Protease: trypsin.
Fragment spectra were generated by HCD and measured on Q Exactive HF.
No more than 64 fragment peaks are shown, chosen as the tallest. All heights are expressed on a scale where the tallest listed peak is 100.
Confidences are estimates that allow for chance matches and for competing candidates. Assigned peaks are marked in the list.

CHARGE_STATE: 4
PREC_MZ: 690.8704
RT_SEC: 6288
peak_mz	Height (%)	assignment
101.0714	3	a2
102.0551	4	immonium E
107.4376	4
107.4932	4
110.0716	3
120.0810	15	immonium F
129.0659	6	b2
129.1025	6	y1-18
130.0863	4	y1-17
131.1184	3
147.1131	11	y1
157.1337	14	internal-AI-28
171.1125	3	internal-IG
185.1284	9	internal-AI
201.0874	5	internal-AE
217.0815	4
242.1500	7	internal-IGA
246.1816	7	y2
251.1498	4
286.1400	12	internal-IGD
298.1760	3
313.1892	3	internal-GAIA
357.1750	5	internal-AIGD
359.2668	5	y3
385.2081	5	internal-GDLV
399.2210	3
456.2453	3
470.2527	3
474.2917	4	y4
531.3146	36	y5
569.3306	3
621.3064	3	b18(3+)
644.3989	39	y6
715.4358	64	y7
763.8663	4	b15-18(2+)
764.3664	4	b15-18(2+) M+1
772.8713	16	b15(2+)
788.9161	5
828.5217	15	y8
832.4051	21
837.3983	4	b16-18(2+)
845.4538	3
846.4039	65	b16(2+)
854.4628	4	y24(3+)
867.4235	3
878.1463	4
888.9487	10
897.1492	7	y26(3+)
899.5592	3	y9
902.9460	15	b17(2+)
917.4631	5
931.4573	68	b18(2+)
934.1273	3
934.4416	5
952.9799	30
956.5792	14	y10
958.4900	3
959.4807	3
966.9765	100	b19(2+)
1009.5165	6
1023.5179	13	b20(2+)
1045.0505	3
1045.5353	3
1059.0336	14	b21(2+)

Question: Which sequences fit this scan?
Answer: AGADEERAETARLSSFIGAIAIGDLVK
Probability correct: 99%

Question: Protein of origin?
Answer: T-complex protein 1 subunit beta (Cct2, P80314), residues 14 to 40.

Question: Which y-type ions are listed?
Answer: y1, y2, y3, y4, y5, y6, y7, y8, y9, y10, y24 and y26.